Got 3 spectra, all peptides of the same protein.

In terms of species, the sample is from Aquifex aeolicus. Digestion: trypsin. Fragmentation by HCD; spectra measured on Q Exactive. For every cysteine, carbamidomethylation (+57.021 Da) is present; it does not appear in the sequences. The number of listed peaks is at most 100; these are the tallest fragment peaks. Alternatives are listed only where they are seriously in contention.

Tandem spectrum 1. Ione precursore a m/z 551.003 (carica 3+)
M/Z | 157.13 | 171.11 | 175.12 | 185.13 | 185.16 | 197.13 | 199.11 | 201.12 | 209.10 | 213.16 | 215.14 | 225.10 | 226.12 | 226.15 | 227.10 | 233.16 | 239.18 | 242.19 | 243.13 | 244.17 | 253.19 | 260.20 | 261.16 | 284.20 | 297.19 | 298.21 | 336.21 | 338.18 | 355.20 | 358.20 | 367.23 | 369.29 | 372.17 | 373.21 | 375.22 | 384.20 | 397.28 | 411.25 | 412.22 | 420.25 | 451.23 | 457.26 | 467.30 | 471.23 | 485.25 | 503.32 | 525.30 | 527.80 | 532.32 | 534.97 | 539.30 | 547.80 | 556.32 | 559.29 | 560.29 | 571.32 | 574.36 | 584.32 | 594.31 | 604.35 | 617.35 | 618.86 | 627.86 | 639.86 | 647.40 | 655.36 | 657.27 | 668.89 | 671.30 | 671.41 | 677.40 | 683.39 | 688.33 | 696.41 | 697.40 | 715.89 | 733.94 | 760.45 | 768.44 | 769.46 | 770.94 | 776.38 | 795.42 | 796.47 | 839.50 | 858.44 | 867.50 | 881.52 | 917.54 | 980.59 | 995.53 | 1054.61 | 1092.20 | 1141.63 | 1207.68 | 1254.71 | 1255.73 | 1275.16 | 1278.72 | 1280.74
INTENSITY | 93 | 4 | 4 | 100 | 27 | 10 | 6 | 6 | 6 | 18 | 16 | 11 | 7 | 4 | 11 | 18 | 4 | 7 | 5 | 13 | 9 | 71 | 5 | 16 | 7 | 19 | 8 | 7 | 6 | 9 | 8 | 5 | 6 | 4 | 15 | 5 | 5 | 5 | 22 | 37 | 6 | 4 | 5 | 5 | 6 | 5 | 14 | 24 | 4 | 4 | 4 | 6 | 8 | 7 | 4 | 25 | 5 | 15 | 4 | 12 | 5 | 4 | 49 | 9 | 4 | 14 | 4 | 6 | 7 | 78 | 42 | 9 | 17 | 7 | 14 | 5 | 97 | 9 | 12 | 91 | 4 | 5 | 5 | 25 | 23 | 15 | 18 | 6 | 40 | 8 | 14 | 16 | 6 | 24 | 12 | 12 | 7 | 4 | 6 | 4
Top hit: IALVLSHFVPAKDIK 0.99
Assigned peaks: 260.20 y2 | 375.22 y3 | 503.32 y4 | 574.36 y5 | 671.41 y6 | 336.21 y6 2+ | 917.54 y8 | 1054.61 y9 | 527.80 y9 2+ | 1141.63 y10 | 571.32 y10 2+ | 1254.71 y11 | 627.86 y11 2+ | 677.40 y12 2+ | 733.94 y13 2+ | 769.46 y14 2+ | 185.13 b2 | 298.21 b3 | 397.28 b4 | 881.52 b8 | 980.59 b9 | 696.41 b13 2+ | 242.19 y2-H2O | 358.20 y3-NH3 | 618.86 y11-H2O 2+ | 760.45 y14-H2O 2+ | 157.13 a2 | 369.29 a4 | 185.16 internal LV-CO | 197.13 internal VP | 201.12 internal LS | 213.16 internal LV | 225.10 internal SH | 284.20 internal ALV | 297.19 internal PAK | 338.18 internal LSH | 372.17 internal SHF | 384.20 internal HFV | 412.22 internal PAKD | 471.23 internal SHFV | 485.25 internal LSHF | 525.30 internal PAKDI

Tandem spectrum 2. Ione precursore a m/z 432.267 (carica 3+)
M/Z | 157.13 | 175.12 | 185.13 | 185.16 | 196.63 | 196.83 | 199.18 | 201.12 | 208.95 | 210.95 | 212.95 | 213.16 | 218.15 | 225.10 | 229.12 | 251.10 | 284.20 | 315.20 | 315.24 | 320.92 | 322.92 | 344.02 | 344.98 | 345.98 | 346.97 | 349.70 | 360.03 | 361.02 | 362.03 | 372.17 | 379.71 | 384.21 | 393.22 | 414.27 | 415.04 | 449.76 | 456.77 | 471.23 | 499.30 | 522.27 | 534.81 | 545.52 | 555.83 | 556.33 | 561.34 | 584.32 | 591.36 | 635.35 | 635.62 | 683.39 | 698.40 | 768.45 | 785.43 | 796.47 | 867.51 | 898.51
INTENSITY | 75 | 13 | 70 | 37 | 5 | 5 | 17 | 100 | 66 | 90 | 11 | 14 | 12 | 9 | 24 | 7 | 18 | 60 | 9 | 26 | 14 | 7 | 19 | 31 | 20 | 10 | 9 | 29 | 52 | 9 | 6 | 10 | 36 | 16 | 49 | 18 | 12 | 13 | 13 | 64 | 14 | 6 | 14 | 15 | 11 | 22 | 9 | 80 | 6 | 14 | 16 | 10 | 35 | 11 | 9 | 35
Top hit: IALVLSHFVPAK 0.99
Assigned peaks: 218.15 y2 | 315.20 y3 | 414.27 y4 | 561.34 y5 | 698.40 y6 | 349.70 y6 2+ | 785.43 y7 | 393.22 y7 2+ | 898.51 y8 | 449.76 y8 2+ | 499.30 y9 2+ | 555.83 y10 2+ | 591.36 y11 2+ | 185.13 b2 | 201.12 y2-NH3 | 157.13 a2 | 284.20 internal ALV | 372.17 internal SHF | 384.21 internal HFV | 471.23 internal SHFV

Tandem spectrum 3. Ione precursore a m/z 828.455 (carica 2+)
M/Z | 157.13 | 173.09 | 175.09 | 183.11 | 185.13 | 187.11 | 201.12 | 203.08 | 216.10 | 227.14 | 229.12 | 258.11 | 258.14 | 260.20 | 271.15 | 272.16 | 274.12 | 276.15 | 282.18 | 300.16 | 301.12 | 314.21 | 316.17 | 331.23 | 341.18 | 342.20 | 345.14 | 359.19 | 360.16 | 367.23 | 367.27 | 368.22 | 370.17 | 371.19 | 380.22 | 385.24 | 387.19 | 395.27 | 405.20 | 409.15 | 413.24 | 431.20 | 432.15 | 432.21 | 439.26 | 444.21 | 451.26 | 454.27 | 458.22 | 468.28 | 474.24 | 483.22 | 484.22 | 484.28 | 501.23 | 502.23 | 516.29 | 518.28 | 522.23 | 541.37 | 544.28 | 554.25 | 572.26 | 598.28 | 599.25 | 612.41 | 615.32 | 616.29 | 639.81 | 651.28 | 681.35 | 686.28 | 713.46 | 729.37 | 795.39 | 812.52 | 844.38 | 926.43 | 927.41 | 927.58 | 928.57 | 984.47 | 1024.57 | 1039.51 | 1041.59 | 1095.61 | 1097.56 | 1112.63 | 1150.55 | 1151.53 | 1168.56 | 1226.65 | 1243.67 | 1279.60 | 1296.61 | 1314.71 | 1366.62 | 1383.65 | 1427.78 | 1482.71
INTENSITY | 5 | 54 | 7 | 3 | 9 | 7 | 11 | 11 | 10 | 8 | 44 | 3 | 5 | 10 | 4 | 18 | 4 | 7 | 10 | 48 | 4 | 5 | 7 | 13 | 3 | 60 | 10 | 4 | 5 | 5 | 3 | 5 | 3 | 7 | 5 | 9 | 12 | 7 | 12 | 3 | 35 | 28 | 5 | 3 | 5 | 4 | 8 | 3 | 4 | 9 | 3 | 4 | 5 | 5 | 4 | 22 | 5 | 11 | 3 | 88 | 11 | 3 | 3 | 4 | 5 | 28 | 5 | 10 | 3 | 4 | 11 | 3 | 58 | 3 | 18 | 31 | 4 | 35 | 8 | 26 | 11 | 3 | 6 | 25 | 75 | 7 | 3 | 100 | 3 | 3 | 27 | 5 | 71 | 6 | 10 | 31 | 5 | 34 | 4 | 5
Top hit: IDLAMANDVTAPLAIK 0.99
Assigned peaks: 260.20 y2 | 331.23 y3 | 541.37 y5 | 612.41 y6 | 713.46 y7 | 812.52 y8 | 1041.59 y10 | 1112.63 y11 | 1243.67 y12 | 1314.71 y13 | 1427.78 y14 | 229.12 b2 | 342.20 b3 | 413.24 b4 | 544.28 b5 | 615.32 b6 | 844.38 b8 | 1024.57 y10-NH3 | 1095.61 y11-NH3 | 1226.65 y12-NH3 | 926.43 b9-NH3 | 201.12 a2 | 314.21 a3 | 385.24 a4 | 516.29 a5 | 157.13 internal LA-CO | 173.09 internal TA | 175.09 internal AM-CO | 185.13 internal LA | 203.08 internal AM | 272.16 internal VTA | 274.12 internal AMA | 282.18 internal APL | 300.16 internal DLA | 316.17 internal LAM | 387.19 internal DVTA | 431.20 internal DLAM

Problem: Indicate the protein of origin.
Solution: 3-isopropylmalate dehydratase large subunit (leuC, O67078).

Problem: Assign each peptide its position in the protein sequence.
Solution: IDLAMANDVTAPLAIK (29-44), IALVLSHFVPAK (60-71), IALVLSHFVPAKDIK (60-74).

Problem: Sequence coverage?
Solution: Out of 432 residues, 31; that is 7%.